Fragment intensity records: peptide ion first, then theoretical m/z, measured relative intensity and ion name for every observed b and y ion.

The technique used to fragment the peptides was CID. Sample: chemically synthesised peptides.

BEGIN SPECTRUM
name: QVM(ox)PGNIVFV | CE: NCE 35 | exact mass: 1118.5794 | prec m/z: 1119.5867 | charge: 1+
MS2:
1) 364.22=1% y3
2) 375.17=2% b3
3) 472.22=1% b4
4) 477.31=1% y4
5) 529.24=7% b5
6) 591.35=1% y5
7) 643.29=4% b6
8) 648.37=1% y6
9) 745.42=100% y7
10) 756.37=25% b7
11) 855.44=58% b8
12) 892.46=34% y8
13) 991.53=1% y9
14) 1002.51=47% b9
END SPECTRUM

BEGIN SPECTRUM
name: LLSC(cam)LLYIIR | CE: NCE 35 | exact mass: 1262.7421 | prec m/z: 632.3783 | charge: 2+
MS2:
1) 227.18=14% b2
2) 288.20=21% y2
3) 314.21=5% b3
4) 339.22=1% y5²⁺
5) 395.76=1% y6²⁺
6) 401.29=27% y3
7) 474.24=9% b4
8) 475.78=3% y7²⁺
9) 519.29=29% y8²⁺
10) 564.35=65% y4
11) 587.32=21% b5
12) 677.43=43% y5
13) 700.41=30% b6
14) 790.52=23% y6
15) 863.47=18% b7
16) 950.55=19% y7
17) 976.55=20% b8
18) 1037.58=100% y8
19) 1089.64=12% b9
20) 1150.67=1% y9
END SPECTRUM

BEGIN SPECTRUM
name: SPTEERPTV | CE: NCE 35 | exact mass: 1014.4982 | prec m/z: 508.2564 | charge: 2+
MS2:
1) 185.09=23% b2
2) 219.13=3% y2
3) 286.14=6% b3
4) 301.17=1% y5²⁺
5) 316.19=23% y3
6) 350.67=1% b6²⁺
7) 365.69=4% y6²⁺
8) 415.18=16% b4
9) 416.21=65% y7²⁺
10) 449.72=20% b8²⁺
11) 464.74=92% y8²⁺
12) 472.29=31% y4
13) 544.22=10% b5
14) 601.33=100% y5
15) 700.33=27% b6
16) 730.37=56% y6
17) 797.38=1% b7
18) 831.42=62% y7
19) 898.43=4% b8
20) 928.47=2% y8
END SPECTRUM

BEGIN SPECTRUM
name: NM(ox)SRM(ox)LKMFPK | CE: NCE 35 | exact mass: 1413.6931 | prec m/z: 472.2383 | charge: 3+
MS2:
1) 147.11=9% y1
2) 196.12=3% y3²⁺
3) 244.17=23% y2
4) 253.11=3% b4²⁺
5) 262.09=18% b2
6) 382.23=9% y6²⁺
7) 383.17=8% b6²⁺
8) 391.23=52% y3
9) 447.22=14% b7²⁺
10) 505.22=17% b4
11) 512.74=10% b8²⁺
12) 522.27=62% y4
13) 533.80=8% y8²⁺
14) 577.31=94% y9²⁺
15) 586.27=100% b9²⁺
16) 634.80=37% b10²⁺
17) 650.37=28% y5
18) 650.83=28% y10²⁺
19) 652.25=8% b5
20) 763.45=4% y6
21) 765.34=15% b6
22) 893.43=2% b7
23) 910.49=6% y7
24) 1024.47=1% b8
25) 1171.54=1% b9
END SPECTRUM

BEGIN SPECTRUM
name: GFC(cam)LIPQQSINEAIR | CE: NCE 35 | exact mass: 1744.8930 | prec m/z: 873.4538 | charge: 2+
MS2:
1) 288.20=1% y2
2) 359.24=3% y3
3) 365.13=7% b3
4) 401.72=1% y7²⁺
5) 478.21=15% b4
6) 488.28=2% y4
7) 529.78=1% y9²⁺
8) 578.31=2% y10²⁺
9) 591.30=25% b5
10) 602.33=4% y5
11) 634.85=1% y11²⁺
12) 688.35=1% b6
13) 691.39=1% y12²⁺
14) 715.41=1% y6
15) 771.41=3% y13²⁺
16) 802.44=5% y7
17) 816.41=2% b7
18) 930.50=1% y8
19) 944.47=3% b8
20) 1031.50=1% b9
21) 1058.56=1% y9
22) 1144.58=2% b10
23) 1155.61=100% y10
24) 1258.62=1% b11
25) 1268.70=4% y11
26) 1381.78=1% y12
27) 1387.67=1% b12
28) 1458.70=1% b13
29) 1571.79=4% b14
END SPECTRUM

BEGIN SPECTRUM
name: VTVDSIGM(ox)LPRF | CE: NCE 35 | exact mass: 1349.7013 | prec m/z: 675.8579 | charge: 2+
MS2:
1) 201.12=2% b2
2) 300.19=1% b3
3) 322.19=4% y2
4) 415.22=12% b4
5) 419.24=88% y3
6) 425.24=1% y7²⁺
7) 468.75=3% y8²⁺
8) 502.25=4% b5
9) 526.27=1% y9²⁺
10) 532.32=33% y4
11) 575.80=31% y10²⁺
12) 593.32=22% b11²⁺
13) 615.33=23% b6
14) 626.32=5% y11²⁺
15) 672.36=1% b7
16) 679.36=1% y5
17) 736.38=100% y6
18) 819.39=10% b8
19) 849.47=18% y7
20) 932.48=29% b9
21) 936.50=20% y8
22) 1029.53=2% b10
23) 1051.52=21% y9
24) 1150.59=11% y10
25) 1185.63=1% b11
26) 1251.64=1% y11
END SPECTRUM

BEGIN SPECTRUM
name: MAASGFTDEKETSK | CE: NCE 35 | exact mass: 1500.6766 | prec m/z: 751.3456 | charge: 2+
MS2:
1) 234.14=4% y2
2) 274.12=7% b3
3) 335.19=14% y3
4) 361.15=2% b4
5) 418.18=18% b5
6) 464.24=17% y4
7) 469.23=1% y8²⁺
8) 519.73=3% b10²⁺
9) 542.76=9% y9²⁺
10) 565.24=7% b6
11) 571.27=11% y10²⁺
12) 584.25=1% b11²⁺
13) 592.33=26% y5
14) 614.79=53% y11²⁺
15) 650.31=100% y12²⁺
16) 666.29=10% b7
17) 678.29=66% b13²⁺
18) 685.83=29% y13²⁺
19) 721.37=44% y6
20) 781.32=10% b8
21) 836.40=36% y7
22) 910.36=6% b9
23) 937.45=58% y8
24) 1038.46=7% b10
25) 1084.52=23% y9
26) 1141.54=39% y10
27) 1167.50=13% b11
28) 1228.57=22% y11
29) 1268.55=7% b12
30) 1299.61=13% y12
31) 1355.58=8% b13
END SPECTRUM

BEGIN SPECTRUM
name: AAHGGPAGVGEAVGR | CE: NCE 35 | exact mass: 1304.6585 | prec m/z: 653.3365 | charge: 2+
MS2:
1) 232.14=2% y2
2) 280.14=7% b3
3) 310.15=1% b8²⁺
4) 331.21=1% y3
5) 337.16=4% b4
6) 344.19=1% y7²⁺
7) 388.20=1% b10²⁺
8) 394.18=7% b5
9) 402.25=5% y4
10) 408.22=1% y9²⁺
11) 452.72=1% b11²⁺
12) 456.75=1% y10²⁺
13) 485.26=1% y11²⁺
14) 488.24=1% b12²⁺
15) 491.24=1% b6
16) 513.77=1% y12²⁺
17) 531.29=1% y5
18) 537.77=1% b13²⁺
19) 562.27=3% b7
20) 566.28=1% b14²⁺
21) 582.30=100% y13²⁺
22) 588.31=12% y6
23) 617.82=4% y14²⁺
24) 619.29=2% b8
25) 687.38=3% y7
26) 718.36=8% b9
27) 744.40=9% y8
28) 775.38=1% b10
29) 815.44=2% y9
30) 904.43=3% b11
31) 912.49=23% y10
32) 969.51=22% y11
33) 975.46=1% b12
34) 1026.53=41% y12
35) 1074.53=4% b13
36) 1131.55=1% b14
37) 1163.59=1% y13
END SPECTRUM

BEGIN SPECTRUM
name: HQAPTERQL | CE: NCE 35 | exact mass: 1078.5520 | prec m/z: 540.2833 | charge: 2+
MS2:
1) 260.16=1% y2
2) 266.12=41% b2
3) 268.13=1% b5²⁺
4) 273.16=1% y4²⁺
5) 323.68=1% y5²⁺
6) 332.66=1% b6²⁺
7) 337.16=13% b3
8) 372.21=12% y6²⁺
9) 407.72=1% y7²⁺
10) 410.71=3% b7²⁺
11) 416.26=7% y3
12) 434.21=1% b4
13) 471.75=10% y8²⁺
14) 474.74=11% b8²⁺
15) 535.26=1% b5
16) 545.30=1% y4
17) 646.35=2% y5
18) 664.30=4% b6
19) 743.40=65% y6
20) 814.44=100% y7
21) 820.41=3% b7
22) 942.50=20% y8
END SPECTRUM

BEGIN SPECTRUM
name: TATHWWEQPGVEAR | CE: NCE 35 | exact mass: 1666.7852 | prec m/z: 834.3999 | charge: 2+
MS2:
1) 246.16=5% y2
2) 274.14=1% b3
3) 375.20=8% y3
4) 411.20=10% b4
5) 443.22=1% y8²⁺
6) 474.27=1% y4
7) 531.29=5% y5
8) 536.26=1% y9²⁺
9) 569.26=12% b9²⁺
10) 597.28=28% b5
11) 628.34=80% y6
12) 629.30=12% y10²⁺
13) 647.30=1% b11²⁺
14) 697.83=40% y11²⁺
15) 711.83=1% b12²⁺
16) 747.34=2% b13²⁺
17) 748.36=21% y12²⁺
18) 756.40=35% y7
19) 783.36=23% b6
20) 885.44=42% y8
21) 912.40=24% b7
22) 1040.46=46% b8
23) 1071.52=100% y9
24) 1137.51=1% b9
25) 1194.53=1% b10
26) 1257.60=66% y10
27) 1293.60=9% b11
28) 1394.66=4% y11
29) 1422.64=9% b12
30) 1493.68=4% b13
31) 1495.71=1% y12
END SPECTRUM

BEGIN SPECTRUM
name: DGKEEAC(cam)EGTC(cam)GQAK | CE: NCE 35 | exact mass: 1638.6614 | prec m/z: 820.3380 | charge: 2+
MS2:
1) 301.15=2% b3
2) 346.21=2% y3
3) 361.17=1% y7²⁺
4) 395.66=1% b7²⁺
5) 403.23=5% y4
6) 425.69=1% y8²⁺
7) 430.19=11% b4
8) 488.69=1% b9²⁺
9) 505.71=1% y9²⁺
10) 541.22=4% y10²⁺
11) 559.24=11% b5
12) 563.26=10% y5
13) 619.23=2% b11²⁺
14) 630.27=13% b6
15) 647.74=1% b12²⁺
16) 664.31=7% y6
17) 711.77=1% b13²⁺
18) 721.33=41% y7
19) 734.31=21% y13²⁺
20) 747.29=5% b14²⁺
21) 762.82=100% y14²⁺
22) 790.30=9% b7
23) 850.37=17% y8
24) 919.35=16% b8
25) 976.37=4% b9
26) 1010.40=43% y9
27) 1077.42=6% b10
28) 1081.44=44% y10
29) 1210.48=33% y11
30) 1237.45=3% b11
31) 1294.47=2% b12
32) 1339.53=29% y12
33) 1422.53=7% b13
34) 1493.56=7% b14
END SPECTRUM